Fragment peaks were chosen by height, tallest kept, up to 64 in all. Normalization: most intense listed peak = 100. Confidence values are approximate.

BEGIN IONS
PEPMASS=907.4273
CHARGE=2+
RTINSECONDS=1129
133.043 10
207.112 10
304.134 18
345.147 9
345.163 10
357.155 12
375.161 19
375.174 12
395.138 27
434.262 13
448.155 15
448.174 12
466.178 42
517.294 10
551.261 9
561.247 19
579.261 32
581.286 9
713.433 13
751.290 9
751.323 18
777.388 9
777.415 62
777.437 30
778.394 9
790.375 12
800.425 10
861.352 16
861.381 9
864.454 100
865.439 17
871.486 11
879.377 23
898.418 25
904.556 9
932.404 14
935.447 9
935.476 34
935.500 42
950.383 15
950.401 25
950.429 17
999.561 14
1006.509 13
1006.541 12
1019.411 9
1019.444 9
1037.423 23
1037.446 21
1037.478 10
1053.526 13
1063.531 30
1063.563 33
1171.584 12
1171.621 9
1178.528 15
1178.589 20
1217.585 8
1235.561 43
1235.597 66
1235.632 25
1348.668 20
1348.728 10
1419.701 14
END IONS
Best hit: SFC[+57.0215]ALGDGAASPVM[+15.9949]SSIK, 99%
Modifications: carbamidomethylation on C3 and oxidation on M14
Calculated mass: 1812.8386 Da
Intensity explained: 56%
Backbone bonds with an ion: 12 of 17
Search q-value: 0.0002
Assigned peaks: imm. C(cam) (133.043), a2 (207.112), b3 (395.138), y4 (434.262), b4 (466.178), y5-CH4SO (517.294), a5 (551.261), b5-H2O (561.247), b5 (579.261), y5 (581.286), y7 (777.415), y16^2 (790.375), b9-H2O (861.352), y8 (864.454), y9-CH4SO (871.486), b9 (879.377), parent-H2O^2 (898.418), b10-H2O (932.404), y9 (935.476), b10 (950.401), y10 (1006.509), b11-H2O (1019.411), b11 (1037.446), y11 (1063.531), y12 (1178.589), y13-H2O (1217.585), y13 (1235.597), y14 (1348.668), y15 (1419.701)

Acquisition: Sample conditions: organism: Mycobacterium bovis BCG; medium: Sauton medium; extract: SDS-PAGE gel band, in-gel trypsin digest. The proteins underwent trypsin digestion. The instrument in this experiment was TripleTOF 5600.